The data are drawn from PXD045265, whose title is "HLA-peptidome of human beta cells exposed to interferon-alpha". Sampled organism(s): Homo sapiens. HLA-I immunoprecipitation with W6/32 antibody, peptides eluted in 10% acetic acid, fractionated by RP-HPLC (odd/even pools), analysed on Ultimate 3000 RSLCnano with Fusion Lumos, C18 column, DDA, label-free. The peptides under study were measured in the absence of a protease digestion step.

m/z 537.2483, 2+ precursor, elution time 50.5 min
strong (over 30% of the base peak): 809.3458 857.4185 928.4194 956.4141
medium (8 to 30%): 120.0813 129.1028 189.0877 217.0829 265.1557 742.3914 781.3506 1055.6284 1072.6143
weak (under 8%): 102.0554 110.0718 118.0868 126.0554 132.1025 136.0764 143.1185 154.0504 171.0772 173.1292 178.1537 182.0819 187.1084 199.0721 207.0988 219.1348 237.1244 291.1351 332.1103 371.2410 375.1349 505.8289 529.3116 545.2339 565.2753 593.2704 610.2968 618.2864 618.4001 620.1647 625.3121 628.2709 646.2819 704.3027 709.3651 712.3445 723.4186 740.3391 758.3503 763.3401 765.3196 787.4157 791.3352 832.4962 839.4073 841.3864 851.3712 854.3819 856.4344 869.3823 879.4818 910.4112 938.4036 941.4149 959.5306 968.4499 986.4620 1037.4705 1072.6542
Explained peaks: y1 +V = 118.09, y2 +F = 265.16, y6 = 742.39, y7 +D = 857.42, y8 +E = 986.46, b2 +SE = 217.08, b3 +D = 332.11, b5 +GR = 545.23, b6 +T = 646.28, b7 +Y = 809.35, b8 +F = 956.41, y7-H2O = 839.41, y8-H2O = 968.45, b2-H2O = 199.07, b6-H2O = 628.27, b7-H2O = 791.34, b8-H2O = 938.40, a2 = 189.09, a6 = 618.29, a7 = 781.35, a8 = 928.42, immonium E = 102.06, immonium F = 120.08, immonium Y = 136.08
Proposed peptides:
1. SEDGRTYFV - 99%
Precursor mass error: -0.5 ppm | From protein: Anoctamin-5 (ANO5, Q75V66) | Protein's organism: Homo sapiens | Observed mass: 1072.482 Da